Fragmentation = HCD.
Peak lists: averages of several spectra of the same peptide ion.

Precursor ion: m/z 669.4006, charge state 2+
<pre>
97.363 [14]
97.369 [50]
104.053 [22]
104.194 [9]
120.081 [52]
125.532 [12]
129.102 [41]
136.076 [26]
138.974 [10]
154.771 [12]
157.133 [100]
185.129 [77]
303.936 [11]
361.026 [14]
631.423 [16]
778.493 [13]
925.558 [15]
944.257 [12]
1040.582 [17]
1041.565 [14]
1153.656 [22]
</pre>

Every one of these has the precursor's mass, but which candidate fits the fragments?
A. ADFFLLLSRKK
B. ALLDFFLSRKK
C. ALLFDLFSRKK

Option B. Tally of matched b and y ions: 1 for A, 6 for B and 4 for C.

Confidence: secure, 99%
Annotated peaks:
631.423 y5
778.493 y6
925.558 y7
1040.582 y8
1153.656 y9
185.129 b2
129.102 y1-H2O
157.133 a2
120.081 F immonium